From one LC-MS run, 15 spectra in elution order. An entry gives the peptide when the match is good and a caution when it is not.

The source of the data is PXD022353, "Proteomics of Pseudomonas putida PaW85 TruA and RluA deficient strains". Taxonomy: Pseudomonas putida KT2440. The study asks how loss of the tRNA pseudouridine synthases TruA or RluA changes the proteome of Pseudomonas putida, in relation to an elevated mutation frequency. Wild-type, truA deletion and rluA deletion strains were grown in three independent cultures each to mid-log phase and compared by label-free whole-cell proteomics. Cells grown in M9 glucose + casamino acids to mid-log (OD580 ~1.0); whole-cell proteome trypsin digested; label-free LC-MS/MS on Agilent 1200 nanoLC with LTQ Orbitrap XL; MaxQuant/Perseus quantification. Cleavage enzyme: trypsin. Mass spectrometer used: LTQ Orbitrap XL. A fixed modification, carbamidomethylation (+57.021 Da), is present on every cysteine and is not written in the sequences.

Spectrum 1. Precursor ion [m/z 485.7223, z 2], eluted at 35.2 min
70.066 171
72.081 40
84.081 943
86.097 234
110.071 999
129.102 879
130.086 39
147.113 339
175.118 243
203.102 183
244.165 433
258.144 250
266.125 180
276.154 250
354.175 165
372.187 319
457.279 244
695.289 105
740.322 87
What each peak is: 84.081 imm K-NH3, 110.071 imm H, 129.102 y1-H2O, 130.086 y1-NH3, 147.113 y1, 258.144 y2-H2O, 266.125 b2, 276.154 y2, 695.289 b5
Proposed sequence: HQQWDEK [toss-up, 55%]; or something unlisted [toss-up, 45%]

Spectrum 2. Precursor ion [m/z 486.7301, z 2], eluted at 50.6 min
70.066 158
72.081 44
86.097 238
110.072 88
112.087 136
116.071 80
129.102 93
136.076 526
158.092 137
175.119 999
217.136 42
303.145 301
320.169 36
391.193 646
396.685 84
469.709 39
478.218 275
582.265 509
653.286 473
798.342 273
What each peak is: 112.087 imm R-NH3, 136.076 imm Y, 158.092 y1-NH3, 175.119 y1, 303.145 b2-NH3, 320.169 b2, 391.193 y3, 396.685 y6-NH3^2+, 478.218 p-NH3^2+, 582.265 b4, 653.286 y5, 798.342 b6
Proposed sequence: YRFDSER [long shot, 35%]; or something unlisted [likely, 65%]

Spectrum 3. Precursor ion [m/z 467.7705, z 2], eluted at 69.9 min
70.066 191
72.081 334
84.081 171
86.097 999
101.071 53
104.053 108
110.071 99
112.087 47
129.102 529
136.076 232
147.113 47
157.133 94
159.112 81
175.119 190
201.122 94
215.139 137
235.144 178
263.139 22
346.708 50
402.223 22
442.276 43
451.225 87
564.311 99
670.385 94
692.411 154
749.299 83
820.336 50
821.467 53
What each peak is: 84.081 imm K-NH3, 86.097 imm L/I, 112.087 imm R-NH3, 175.119 y1, 215.139 a2, 346.708 y5^2+, 402.223 y6-H2O^2+, 451.225 y3, 564.311 y4, 692.411 y5, 821.467 y6
Proposed sequence: IEKIFER [very likely, 90%]
Bond coverage: 5 of 6; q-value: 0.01; Protein: Response regulator for chemotactic signal transduction (cheY, Q88EW2); Species: Pseudomonas putida

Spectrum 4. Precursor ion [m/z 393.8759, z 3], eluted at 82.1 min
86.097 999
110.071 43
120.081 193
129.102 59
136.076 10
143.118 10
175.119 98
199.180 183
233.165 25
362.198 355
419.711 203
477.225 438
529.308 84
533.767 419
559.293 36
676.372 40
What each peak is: 86.097 imm L/I, 120.081 imm F, 175.119 y1, 199.180 a2, 362.198 y6^2+, 419.711 y7^2+, 477.225 y8^2+, 533.767 y9^2+, 559.293 y5-NH3
Proposed sequence: ILDDFSTGRR [very likely, 95%]
Bond coverage: 5 of 9; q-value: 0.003; Protein: NAD-dependent epimerase/dehydratase family protein (PP_0501, Q88QJ1); Species: Pseudomonas putida

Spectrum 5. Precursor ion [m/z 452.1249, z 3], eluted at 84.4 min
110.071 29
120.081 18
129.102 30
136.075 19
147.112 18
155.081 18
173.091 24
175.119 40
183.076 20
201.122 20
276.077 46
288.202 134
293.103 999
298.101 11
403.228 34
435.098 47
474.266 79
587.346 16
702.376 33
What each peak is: no assignments
Proposed sequence: not identified

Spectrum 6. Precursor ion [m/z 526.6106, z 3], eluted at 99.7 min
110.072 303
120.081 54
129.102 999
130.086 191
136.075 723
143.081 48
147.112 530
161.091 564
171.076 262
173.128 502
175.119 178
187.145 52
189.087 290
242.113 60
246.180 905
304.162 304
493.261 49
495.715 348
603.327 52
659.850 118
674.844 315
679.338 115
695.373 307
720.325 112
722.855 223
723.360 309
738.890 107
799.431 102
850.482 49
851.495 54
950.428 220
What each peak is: 110.072 imm H, 129.102 y1-H2O, 130.086 y1-NH3, 136.075 imm Y, 147.112 y1, 161.091 a2, 171.076 b2-H2O, 189.087 b2, 242.113 b3-H2O, 246.180 y2, 659.850 y11^2+, 695.373 y12^2+, 738.890 y13^2+, 799.431 y7
Proposed sequence: TSAYDKLHSTLDVK [likely, 65%]; or STAYDKLHSTLDVK [long shot, 25%]

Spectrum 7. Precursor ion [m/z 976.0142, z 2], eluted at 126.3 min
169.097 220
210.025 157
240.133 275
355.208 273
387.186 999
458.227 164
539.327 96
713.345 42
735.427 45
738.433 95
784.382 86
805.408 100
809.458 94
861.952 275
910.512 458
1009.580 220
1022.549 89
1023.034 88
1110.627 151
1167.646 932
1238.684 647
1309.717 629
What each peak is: no assignments
Proposed sequence: no confident match

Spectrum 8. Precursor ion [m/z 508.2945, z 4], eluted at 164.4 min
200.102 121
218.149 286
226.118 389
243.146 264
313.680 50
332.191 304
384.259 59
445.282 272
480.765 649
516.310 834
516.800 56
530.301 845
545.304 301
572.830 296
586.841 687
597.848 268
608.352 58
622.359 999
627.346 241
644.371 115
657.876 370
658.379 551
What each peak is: 200.102 AQ internal, 218.149 y2, 243.146 NK internal, 332.191 y3, 384.259 b4, 480.765 b10^2+, 516.310 y5, 530.301 b11^2+, 586.841 b12^2+, 622.359 b13^2+, 627.346 y6-NH3, 644.371 y6, 657.876 b14^2+, 658.379 b14^2+ M+1
Proposed sequence: GVKVPGHVDAVLAAAQALNKA selected as M+1 [very likely, 90%]
Bond coverage: 10 of 20

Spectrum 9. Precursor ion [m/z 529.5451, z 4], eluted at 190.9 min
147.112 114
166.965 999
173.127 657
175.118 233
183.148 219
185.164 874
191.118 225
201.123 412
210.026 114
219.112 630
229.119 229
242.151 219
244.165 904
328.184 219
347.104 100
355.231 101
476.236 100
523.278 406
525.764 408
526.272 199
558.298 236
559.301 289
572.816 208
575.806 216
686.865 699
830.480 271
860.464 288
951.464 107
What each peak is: no assignments
Proposed sequence: not identified

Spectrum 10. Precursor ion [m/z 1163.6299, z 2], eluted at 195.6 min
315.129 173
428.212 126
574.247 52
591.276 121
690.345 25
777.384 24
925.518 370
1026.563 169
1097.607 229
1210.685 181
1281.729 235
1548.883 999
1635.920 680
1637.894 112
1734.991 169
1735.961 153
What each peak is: 315.129 b3, 428.212 b4, 574.247 b5-NH3, 591.276 b5, 690.345 b6, 777.384 b7, 925.518 y9, 1026.563 y10, 1097.607 y11, 1210.685 y12, 1281.729 y13, 1548.883 y16, 1635.920 y17, 1734.991 y18
Proposed sequence: ANELYVSPGLALATPALQQAAAR selected as M+1 [very likely, 90%]
Bond coverage: 10 of 22

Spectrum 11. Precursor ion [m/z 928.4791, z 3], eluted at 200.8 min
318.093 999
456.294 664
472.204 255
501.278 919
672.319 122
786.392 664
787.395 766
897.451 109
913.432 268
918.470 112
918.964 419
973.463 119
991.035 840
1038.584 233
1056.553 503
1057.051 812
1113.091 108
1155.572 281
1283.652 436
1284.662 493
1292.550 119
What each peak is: 318.093 b3, 456.294 y4, 472.204 DDLQ internal, 672.319 b6, 973.463 b9, 991.035 y19^2+, 1038.584 y9, 1056.553 y20^2+, 1057.051 y20^2+ M+1, 1113.091 y21^2+, 1155.572 b22-H2O^2+
Proposed sequence: SDDLQLMGLQSSNTAALAFHQVPLAR [very likely, 90%]
Bond coverage: 7 of 25; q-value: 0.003; Protein: Acyl-CoA dehydrogenase (PP_3638, Q88GT0); Species: Pseudomonas putida

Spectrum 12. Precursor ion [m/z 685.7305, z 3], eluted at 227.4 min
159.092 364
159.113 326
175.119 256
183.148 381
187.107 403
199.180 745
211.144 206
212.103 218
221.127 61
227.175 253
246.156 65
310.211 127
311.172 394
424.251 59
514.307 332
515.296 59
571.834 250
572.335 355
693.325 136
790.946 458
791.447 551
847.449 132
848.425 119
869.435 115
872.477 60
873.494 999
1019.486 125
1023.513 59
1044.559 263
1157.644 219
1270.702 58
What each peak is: 175.119 y1, 199.180 a2, 227.175 b2, 310.211 b3-H2O, 311.172 PNV internal, 572.335 b5, 790.946 y14^2+, 791.447 y14^2+ M+1, 872.477 y7, 1044.559 y9, 1157.644 y10
Proposed sequence: LLTFPNVIITAHQAFLTR [very likely, 90%]
Bond coverage: 7 of 17; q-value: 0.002; Protein: D-lactate dehydrogenase (ldhA, Q88MC4); Species: Pseudomonas putida

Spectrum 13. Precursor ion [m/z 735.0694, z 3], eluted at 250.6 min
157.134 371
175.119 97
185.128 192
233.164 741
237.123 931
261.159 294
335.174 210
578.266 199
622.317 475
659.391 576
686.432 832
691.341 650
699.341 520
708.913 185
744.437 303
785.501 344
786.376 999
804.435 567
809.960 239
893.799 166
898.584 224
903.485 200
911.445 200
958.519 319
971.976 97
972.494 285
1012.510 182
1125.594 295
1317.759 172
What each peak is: 157.134 a2, 175.119 y1, 185.128 b2, 1012.510 b10, 1125.594 b11
Proposed sequence: ALSPGTWDALLGWLPRVGHR selected as M+1 [long shot, 30%]; or something unlisted [likely, 70%]

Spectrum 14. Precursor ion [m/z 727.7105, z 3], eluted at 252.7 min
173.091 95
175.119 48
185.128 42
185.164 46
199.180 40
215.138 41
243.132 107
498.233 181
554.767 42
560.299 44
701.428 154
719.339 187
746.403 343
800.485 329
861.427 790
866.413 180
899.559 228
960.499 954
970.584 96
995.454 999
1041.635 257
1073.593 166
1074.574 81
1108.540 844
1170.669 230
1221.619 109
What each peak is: 185.128 LA internal, 215.138 EL-CO internal, 243.132 EL internal, 498.233 b9^2+, 554.767 b10^2+, 560.299 y5, 719.339 b7, 746.403 y7, 861.427 y8, 866.413 b8, 960.499 y9, 995.454 b9, 1073.593 y10, 1108.540 b10, 1221.619 b11
Proposed sequence: TRAEGFGFELIVDSVDNLAK [very likely, 90%]
Bond coverage: 8 of 19; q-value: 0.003; Protein: Glycine dehydrogenase (decarboxylating) 2 (gcvP2, Q88CI9); Species: Pseudomonas putida

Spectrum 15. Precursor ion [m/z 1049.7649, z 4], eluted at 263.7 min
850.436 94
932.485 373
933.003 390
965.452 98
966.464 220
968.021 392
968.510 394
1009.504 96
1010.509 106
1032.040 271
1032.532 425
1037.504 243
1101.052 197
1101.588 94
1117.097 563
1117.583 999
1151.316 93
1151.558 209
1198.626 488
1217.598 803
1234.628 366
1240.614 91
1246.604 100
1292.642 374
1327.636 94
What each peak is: no assignments
Proposed sequence: unidentified